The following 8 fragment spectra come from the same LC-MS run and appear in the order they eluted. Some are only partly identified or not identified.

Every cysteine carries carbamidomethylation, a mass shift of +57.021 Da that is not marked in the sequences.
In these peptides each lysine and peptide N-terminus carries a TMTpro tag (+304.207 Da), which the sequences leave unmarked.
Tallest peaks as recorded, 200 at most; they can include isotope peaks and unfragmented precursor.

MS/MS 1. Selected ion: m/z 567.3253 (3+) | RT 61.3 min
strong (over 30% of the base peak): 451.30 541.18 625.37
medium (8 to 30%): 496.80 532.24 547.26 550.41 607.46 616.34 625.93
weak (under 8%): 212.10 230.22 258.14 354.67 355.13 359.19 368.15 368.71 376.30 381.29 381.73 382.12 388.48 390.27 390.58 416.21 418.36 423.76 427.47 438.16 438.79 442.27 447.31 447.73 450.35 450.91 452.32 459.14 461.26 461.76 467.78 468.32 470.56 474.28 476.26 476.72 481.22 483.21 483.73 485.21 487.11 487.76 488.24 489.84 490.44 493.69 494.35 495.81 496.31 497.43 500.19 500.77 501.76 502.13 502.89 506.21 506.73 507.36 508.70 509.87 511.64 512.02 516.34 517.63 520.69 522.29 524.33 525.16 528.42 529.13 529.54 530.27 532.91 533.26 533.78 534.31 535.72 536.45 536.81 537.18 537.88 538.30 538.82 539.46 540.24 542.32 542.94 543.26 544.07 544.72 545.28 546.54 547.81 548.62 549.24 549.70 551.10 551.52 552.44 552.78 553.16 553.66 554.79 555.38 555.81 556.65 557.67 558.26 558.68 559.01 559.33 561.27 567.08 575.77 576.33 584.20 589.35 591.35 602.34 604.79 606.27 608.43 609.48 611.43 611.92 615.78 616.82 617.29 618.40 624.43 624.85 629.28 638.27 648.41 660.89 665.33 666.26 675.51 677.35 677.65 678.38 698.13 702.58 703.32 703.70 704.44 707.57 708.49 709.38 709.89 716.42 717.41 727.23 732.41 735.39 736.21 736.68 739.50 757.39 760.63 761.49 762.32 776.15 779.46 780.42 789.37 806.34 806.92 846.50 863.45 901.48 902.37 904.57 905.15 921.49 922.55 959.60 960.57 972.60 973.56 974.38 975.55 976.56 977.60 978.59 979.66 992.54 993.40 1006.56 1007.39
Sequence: AASGSGWATGVK
Chance of being right: 0.99
Elemental formula: C63[13C]14H124N16[15N]4O22; Monoisotopic mass: 1698.9550 Da; Protein match: Alkaline phosphatase (KY5_4199c, A0A291QCJ4); Taxon: Streptomyces formicae; Stretches of unproven order: A1-A2, S3-G4, S5-G6
Peaks accounted for:
451.30	y1
550.41	y2
607.46	y3
708.49	y4
555.38	y8(2+)
447.31	b2
735.39	b6
921.49	b7
461.26	b7(2+)
496.80	b8(2+)
547.26	b9(2+)
575.77	b10(2+)
625.37	b11(2+)
761.49	y5-H2O
538.30	b9-H2O(2+)
616.34	b11-H2O(2+)
608.43	y3 M+1
709.38	y4 M+1
736.21	b6 M+1
762.32	y5-H2O M+1
922.55	b7 M+1

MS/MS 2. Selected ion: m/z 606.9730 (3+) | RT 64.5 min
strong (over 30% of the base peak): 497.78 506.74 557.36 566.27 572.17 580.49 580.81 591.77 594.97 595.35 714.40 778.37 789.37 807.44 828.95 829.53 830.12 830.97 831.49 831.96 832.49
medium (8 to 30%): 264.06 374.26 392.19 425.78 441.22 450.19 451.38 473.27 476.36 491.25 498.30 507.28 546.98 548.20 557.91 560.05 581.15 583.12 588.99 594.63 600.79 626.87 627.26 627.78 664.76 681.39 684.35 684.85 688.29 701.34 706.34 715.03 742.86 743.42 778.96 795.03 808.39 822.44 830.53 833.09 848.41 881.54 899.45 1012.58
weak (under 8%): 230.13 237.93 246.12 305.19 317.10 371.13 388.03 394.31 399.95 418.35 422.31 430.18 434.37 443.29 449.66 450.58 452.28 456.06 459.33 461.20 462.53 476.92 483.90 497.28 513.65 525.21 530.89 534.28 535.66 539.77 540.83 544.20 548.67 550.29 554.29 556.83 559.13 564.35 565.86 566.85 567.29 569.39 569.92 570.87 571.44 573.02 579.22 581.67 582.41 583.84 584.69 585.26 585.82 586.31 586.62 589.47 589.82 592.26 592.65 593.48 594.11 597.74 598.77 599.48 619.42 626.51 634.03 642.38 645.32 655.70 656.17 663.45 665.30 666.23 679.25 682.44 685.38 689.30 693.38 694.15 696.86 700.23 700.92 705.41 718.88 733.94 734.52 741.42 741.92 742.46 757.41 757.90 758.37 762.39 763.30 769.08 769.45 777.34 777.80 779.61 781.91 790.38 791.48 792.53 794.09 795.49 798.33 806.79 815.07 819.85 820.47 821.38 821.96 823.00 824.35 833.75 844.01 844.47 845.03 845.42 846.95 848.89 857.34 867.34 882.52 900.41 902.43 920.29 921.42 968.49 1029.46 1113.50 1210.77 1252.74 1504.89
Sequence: FSSDGTITSQVGATGS
Chance of being right: 0.90
Elemental formula: C70[13C]7H124N18[15N]2O30; Monoisotopic mass: 1817.8968 Da; Protein match: Amine oxidase (KY5_6313, A0A291QHY4); Taxon: Streptomyces formicae; Stretches of unproven order: F1-D4, G15-S16
Peaks accounted for:
264.06	y3
392.19	y5
491.25	y6
706.34	y8
807.44	y9
741.42	b4
798.33	b5
899.45	b6
1012.58	b7
1113.50	b8
557.36	b8(2+)
600.79	b9(2+)
664.76	b10(2+)
714.40	b11(2+)
742.86	b12(2+)
778.37	b13(2+)
828.95	b14(2+)
374.26	y5-H2O
473.27	y6-H2O
881.54	b6-H2O
591.77	b9-H2O(2+)
848.41	b15-H2O(2+)
808.39	y9 M+1
882.52	b6-H2O M+1
900.41	b6 M+1

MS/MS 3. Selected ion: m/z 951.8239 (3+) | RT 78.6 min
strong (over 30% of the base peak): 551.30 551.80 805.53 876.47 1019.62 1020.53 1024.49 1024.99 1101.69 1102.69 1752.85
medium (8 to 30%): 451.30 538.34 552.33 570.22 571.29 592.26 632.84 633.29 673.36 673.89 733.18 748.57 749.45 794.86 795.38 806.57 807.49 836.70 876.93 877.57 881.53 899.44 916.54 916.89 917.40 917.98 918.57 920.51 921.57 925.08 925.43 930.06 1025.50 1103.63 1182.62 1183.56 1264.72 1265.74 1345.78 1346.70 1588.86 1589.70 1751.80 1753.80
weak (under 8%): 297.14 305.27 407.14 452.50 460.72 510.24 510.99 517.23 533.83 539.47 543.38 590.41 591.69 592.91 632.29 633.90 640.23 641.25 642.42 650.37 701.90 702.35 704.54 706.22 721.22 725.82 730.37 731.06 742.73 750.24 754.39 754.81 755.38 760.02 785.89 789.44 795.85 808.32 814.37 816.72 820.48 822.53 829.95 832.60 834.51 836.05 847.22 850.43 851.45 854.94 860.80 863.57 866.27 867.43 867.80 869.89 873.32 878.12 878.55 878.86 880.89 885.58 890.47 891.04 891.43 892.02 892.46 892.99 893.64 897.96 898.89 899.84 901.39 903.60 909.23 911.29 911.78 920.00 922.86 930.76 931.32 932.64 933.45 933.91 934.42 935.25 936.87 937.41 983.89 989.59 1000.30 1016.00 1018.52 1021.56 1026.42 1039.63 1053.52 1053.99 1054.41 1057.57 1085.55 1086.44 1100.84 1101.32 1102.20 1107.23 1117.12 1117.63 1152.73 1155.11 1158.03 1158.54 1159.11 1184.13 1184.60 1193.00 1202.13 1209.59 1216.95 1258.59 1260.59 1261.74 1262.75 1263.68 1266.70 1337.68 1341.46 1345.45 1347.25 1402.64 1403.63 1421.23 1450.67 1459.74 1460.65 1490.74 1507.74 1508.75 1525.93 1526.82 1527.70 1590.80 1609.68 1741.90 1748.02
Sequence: N(deam)SDADLVYYGGEYPQAGPLSK
Chance of being right: 0.75
Competing matches: anything else (prob. 0.25)
Peaks accounted for:
451.30	y1
538.34	y2
748.57	y4
805.53	y5
876.47	y6
1101.69	y8
551.30	y8(2+)
1264.72	y9
632.84	y9(2+)
1507.74	y12
1346.70	b9
673.89	b9(2+)
1403.63	b10
1460.65	b11
795.38	b12(2+)
1752.85	b13
876.93	b13(2+)
925.43	b14(2+)
1024.99	b16(2+)
916.54	b14-H2O(2+)
452.50	y1 M+1
539.47	y2 M+1
749.45	y4 M+1
806.57	y5 M+1
1508.75	y12 M+1
1753.80	b13 M+1

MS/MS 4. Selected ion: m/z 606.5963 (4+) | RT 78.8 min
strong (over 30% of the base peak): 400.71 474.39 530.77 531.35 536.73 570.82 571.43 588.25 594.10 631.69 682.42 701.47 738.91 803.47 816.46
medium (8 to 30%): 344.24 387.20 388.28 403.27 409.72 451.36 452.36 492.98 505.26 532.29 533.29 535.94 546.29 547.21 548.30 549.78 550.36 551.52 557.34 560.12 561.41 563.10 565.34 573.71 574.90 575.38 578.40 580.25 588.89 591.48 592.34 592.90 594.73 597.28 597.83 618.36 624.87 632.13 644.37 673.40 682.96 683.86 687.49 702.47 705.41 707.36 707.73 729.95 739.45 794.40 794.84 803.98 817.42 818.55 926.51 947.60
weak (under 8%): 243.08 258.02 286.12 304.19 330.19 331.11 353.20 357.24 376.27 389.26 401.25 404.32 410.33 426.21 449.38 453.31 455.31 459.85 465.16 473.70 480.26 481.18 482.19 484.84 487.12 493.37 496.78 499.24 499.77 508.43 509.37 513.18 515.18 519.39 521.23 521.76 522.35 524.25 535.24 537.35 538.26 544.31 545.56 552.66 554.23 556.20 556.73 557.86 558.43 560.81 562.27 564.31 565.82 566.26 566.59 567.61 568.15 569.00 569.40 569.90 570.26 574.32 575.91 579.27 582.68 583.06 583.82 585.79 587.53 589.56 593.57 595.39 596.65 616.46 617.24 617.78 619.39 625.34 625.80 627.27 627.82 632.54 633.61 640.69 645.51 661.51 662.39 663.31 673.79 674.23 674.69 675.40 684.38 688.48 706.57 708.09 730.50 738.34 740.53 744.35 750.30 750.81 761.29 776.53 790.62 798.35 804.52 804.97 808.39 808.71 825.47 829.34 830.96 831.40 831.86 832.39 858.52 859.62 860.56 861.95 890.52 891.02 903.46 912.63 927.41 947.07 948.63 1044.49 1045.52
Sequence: AEISLELDKN(deam)GLQVER
Chance of being right: 0.98
Elemental formula: C93[13C]14H181N23[15N]4O35; Monoisotopic mass: 2422.3564 Da; Protein match: Glutamine synthetase (KY5_2186, A0A291Q6Z0); Taxon: Streptomyces formicae; Stretches of unproven order: E15-R16
Peaks accounted for:
304.19	y2
403.27	y3
531.35	y4
644.37	y5
701.47	y6
816.46	y7
624.87	y8(2+)
682.42	y9(2+)
738.91	y10(2+)
803.47	y11(2+)
376.27	b1
505.26	b2
618.36	b3
705.41	b4
818.55	b5
947.60	b6
588.25	b8(2+)
687.49	b4-H2O
404.32	y3 M+1
532.29	y4 M+1
619.39	b3 M+1
645.51	y5 M+1
688.48	b4-H2O M+1
702.47	y6 M+1
706.57	b4 M+1
817.42	y7 M+1
948.63	b6 M+1

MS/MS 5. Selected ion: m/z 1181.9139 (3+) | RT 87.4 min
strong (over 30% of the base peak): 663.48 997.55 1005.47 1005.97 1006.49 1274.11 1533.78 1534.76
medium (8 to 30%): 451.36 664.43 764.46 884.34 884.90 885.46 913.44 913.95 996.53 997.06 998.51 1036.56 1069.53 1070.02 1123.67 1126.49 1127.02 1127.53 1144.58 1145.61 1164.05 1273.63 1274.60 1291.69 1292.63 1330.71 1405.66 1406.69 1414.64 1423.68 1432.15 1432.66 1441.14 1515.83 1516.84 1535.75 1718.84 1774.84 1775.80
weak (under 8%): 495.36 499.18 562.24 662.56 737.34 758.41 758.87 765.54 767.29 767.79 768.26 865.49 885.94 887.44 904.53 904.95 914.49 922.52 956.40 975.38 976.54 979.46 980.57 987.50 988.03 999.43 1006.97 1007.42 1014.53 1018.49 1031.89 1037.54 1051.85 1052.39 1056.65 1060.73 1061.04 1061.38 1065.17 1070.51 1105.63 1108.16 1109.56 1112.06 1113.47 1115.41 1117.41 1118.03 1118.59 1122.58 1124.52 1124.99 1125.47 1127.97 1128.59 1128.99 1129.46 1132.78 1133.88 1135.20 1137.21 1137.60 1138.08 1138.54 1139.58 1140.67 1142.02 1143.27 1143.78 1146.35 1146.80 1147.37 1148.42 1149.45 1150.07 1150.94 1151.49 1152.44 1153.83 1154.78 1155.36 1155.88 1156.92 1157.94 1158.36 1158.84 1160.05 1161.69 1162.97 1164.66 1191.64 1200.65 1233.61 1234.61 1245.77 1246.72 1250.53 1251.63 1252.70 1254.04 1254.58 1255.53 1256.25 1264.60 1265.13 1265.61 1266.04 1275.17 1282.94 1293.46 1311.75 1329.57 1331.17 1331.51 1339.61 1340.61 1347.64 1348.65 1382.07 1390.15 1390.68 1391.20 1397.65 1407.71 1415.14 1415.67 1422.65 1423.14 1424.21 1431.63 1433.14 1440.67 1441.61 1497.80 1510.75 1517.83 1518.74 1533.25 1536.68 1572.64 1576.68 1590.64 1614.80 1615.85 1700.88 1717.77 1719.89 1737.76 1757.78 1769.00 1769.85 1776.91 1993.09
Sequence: SDDDFIFFNQPSGPGVTYQSGGGTTPDK picked at isotope +1
Chance of being right: 0.85
Competing matches: SDDDFIFFN(deam)QPSGPGVTYQSGGGTTPDK (prob. 0.10)
Either deamidation, or the instrument picked a heavier isotope.
Elemental formula: C145[13C]14H234N34[15N]4O53; Monoisotopic mass: 3541.7135 Da; Protein match: Tellurium resistance protein TerD (KY5_1814, A0A291Q5E9); Taxon: Streptomyces formicae; Stretches of unproven order: S1-D4, P11-S12, P14-V16, P26-D27
Peaks accounted for (first sequence):
451.36	y1
663.48	y3
764.46	y4
865.49	y5
922.52	y6
1036.56	y8
1123.67	y9
1251.63	y10
1414.64	y11
1515.83	y12
1769.00	y15
884.90	y15(2+)
913.95	y16(2+)
1005.97	y18(2+)
1070.02	y19(2+)
1127.02	y20(2+)
737.34	b4
884.34	b5
997.55	b6
1144.58	b7
1291.69	b8
1405.66	b9
1533.78	b10
1717.77	b12
1774.84	b13
1441.14	b25(2+)
1497.80	y12-H2O
996.53	y18-H2O(2+)
1700.88	b12-NH3
664.43	y3 M+1
765.54	y4 M+1
998.51	b6 M+1
1037.54	y8 M+1
1124.52	y9 M+1
1145.61	b7 M+1
1252.70	y10 M+1
1292.63	b8 M+1
1406.69	b9 M+1
1516.84	y12 M+1
1534.76	b10 M+1
1769.85	y15 M+1
1775.80	b13 M+1

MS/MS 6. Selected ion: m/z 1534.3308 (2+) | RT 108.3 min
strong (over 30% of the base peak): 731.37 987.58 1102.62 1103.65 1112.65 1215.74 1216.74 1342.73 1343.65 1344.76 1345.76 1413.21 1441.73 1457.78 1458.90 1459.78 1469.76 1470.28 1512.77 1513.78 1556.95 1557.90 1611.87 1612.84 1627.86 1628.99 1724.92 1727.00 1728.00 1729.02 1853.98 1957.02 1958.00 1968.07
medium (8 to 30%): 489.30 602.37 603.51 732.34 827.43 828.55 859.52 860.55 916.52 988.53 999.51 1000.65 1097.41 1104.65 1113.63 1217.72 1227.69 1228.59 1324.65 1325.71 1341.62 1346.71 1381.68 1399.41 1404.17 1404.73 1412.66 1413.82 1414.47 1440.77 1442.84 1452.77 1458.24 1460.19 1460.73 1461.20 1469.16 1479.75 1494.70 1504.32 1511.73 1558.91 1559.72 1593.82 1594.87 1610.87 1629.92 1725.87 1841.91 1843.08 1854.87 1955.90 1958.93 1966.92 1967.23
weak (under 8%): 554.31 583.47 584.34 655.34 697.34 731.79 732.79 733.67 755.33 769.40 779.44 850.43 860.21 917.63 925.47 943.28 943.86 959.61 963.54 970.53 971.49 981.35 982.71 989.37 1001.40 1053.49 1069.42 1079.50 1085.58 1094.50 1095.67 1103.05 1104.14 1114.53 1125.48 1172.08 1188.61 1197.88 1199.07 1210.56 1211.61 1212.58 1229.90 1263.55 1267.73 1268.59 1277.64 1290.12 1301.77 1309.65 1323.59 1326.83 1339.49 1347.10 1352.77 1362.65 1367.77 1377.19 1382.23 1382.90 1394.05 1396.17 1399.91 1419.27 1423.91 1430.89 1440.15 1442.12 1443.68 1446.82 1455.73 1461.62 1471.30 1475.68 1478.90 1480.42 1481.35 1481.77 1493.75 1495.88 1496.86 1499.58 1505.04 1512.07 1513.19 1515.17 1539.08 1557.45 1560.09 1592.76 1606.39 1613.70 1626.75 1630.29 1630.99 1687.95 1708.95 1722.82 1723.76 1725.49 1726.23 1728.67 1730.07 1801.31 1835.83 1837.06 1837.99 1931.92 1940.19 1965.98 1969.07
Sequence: ALLEQGADIEIVAVNDLGDTATTAHLL
Chance of being right: 0.99
Elemental formula: C128[13C]7H224N32[15N]2O46; Monoisotopic mass: 3066.6410 Da; Stretches of unproven order: A1-L2, G18-D19, T20-A21, T23-L27
Peaks accounted for:
554.31	y5
655.34	y6
827.43	y8
999.51	y10
1112.65	y11
1227.69	y12
1341.62	y13
1511.73	y15
1610.87	y16
1965.98	y19
489.30	b2
602.37	b3
731.37	b4
859.52	b5
916.52	b6
987.58	b7
1102.62	b8
1215.74	b9
1344.76	b10
1457.78	b11
1556.95	b12
1627.86	b13
1727.00	b14
1324.65	y13-NH3
1493.75	y15-H2O
1593.82	y16-NH3
584.34	b3-H2O
970.53	b7-NH3
1085.58	b8-NH3
1708.95	b14-H2O
959.61	a7
1440.77	y14 or b11-NH3
917.63	b6 M+1
988.53	b7 M+1
1113.63	y11 M+1
1228.59	y12 M+1
1345.76	b10 M+1
1594.87	y16-NH3 M+1

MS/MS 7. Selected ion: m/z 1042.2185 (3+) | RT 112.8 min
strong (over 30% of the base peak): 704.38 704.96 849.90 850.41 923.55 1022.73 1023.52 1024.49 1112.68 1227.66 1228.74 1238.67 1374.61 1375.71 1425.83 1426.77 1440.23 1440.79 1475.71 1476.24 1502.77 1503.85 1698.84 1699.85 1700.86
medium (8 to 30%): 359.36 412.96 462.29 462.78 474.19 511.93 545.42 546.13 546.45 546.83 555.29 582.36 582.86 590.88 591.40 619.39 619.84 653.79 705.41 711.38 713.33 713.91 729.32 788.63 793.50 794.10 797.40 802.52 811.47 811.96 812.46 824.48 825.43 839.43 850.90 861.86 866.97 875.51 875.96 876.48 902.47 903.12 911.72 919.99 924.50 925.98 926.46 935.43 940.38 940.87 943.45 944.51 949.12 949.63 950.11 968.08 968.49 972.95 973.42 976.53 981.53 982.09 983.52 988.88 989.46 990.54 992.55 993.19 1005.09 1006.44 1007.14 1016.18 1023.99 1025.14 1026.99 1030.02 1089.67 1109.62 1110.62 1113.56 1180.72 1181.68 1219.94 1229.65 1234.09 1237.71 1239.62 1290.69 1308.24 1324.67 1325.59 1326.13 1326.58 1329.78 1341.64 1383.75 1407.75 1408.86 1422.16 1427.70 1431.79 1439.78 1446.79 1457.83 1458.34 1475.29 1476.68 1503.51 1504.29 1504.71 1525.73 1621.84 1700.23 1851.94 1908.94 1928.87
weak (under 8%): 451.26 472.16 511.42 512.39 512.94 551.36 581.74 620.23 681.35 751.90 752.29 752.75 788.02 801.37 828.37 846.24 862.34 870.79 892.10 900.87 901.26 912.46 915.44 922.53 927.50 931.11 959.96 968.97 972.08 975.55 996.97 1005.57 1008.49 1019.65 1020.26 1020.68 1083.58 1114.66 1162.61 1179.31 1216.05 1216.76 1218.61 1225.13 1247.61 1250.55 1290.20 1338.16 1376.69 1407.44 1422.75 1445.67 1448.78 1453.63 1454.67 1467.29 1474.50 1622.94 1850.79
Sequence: VFCLVVSAGSTPVGAFDPIDELADIAR picked at isotope +1
Chance of being right: 0.99
Elemental formula: C134[13C]7H224N32[15N]2O43S; Monoisotopic mass: 3122.6283 Da; Protein match: Diaminobutyrate-pyruvate transaminase & L-2,4-diaminobutyrate decarboxylase (KY5_6408c, A0A291QIU2); Taxon: Streptomyces formicae; Stretches of unproven order: V1-F2, P18-I19, D20-L22
Peaks accounted for:
359.36	y3
474.19	y4
545.42	y5
902.47	y8
1112.68	y10
1227.66	y11
1374.61	y12
1445.67	y13
1502.77	y14
751.90	y14(2+)
801.37	y15(2+)
1698.84	y16
850.41	y16(2+)
551.36	b2
711.38	b3
824.48	b4
923.55	b5
1022.73	b6
1109.62	b7
1180.72	b8
1237.71	b9
1324.67	b10
1425.83	b11
1621.84	b13
811.47	b13(2+)
875.51	b15(2+)
949.12	b16(2+)
1290.20	b22(2+)
1440.23	b25(2+)
1475.71	b26(2+)
1162.61	b8-H2O
1407.75	b11-H2O
825.43	b4 M+1
924.50	b5 M+1
1110.62	b7 M+1
1113.56	y10 M+1
1181.68	b8 M+1
1228.74	y11 M+1
1325.59	b10 M+1
1375.71	y12 M+1
1408.86	b11-H2O M+1
1426.77	b11 M+1
1622.94	b13 M+1

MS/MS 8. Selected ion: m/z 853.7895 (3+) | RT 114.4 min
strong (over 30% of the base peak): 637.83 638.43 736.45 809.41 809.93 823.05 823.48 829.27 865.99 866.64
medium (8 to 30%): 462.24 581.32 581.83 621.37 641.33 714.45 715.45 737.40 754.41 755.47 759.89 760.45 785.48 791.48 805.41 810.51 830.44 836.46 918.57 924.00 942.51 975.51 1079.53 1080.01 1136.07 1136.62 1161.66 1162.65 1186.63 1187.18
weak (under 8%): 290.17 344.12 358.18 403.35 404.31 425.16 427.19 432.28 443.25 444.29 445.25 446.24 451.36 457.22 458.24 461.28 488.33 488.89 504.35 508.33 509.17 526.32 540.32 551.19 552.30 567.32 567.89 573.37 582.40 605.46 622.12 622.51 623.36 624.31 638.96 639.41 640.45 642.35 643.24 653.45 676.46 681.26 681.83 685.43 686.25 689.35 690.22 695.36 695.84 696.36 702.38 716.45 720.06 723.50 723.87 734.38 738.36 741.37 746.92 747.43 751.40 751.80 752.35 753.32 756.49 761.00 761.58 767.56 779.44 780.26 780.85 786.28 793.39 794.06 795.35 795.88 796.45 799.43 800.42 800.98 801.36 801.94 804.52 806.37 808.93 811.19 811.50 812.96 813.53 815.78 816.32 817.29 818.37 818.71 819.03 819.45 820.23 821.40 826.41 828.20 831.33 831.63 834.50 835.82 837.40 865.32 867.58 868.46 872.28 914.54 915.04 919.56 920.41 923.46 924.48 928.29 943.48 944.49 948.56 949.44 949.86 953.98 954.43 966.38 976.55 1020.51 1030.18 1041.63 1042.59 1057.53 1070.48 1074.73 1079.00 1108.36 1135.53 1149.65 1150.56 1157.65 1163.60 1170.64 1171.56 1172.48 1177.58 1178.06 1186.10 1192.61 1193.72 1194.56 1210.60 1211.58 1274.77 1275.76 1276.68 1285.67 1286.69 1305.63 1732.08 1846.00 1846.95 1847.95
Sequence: GAATAELGWIDEVLDPDVLTIG
Chance of being right: 0.90
Elemental formula: C109[13C]7H184N24[15N]2O38; Monoisotopic mass: 2558.3440 Da; Protein match: glycogen phosphorylase (KY5_5584, A0A291QG66); Taxon: Streptomyces formicae; Stretches of unproven order: G1-A3, P16-V18, T20-G22
Peaks accounted for:
290.17	y3
403.35	y4
714.45	y7
829.27	y8
942.51	y9
1041.63	y10
1170.64	y11
504.35	b3
605.46	b4
676.46	b5
805.41	b6
918.57	b7
975.51	b8
1161.66	b9
581.32	b9(2+)
1274.77	b10
637.83	b10(2+)
759.89	b12(2+)
809.41	b13(2+)
865.99	b14(2+)
1846.00	b15
1079.53	b18(2+)
1136.07	b19(2+)
715.45	y7 M+1
806.37	b6 M+1
830.44	y8 M+1
919.56	b7 M+1
943.48	y9 M+1
976.55	b8 M+1
1846.95	b15 M+1

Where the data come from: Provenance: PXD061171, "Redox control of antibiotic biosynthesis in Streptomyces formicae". The sample was prepared from Streptomyces formicae. Biomass from SFM agar (5 days, cellophane) lysed in SDS, chloroform/methanol precipitation, trypsin digestion in SDC, TMT16plex labelling, pooled, high-pH reversed-phase fractionation, LC-MS/MS on Orbitrap Eclipse. Conditions of this sample: material: whole-cell biomass; medium: SFM agar; time: 5 days growth. enzyme=trypsin. Precursors were fragmented using CID; instrument: Orbitrap Eclipse. Fragment tolerance: 0.5 m/z.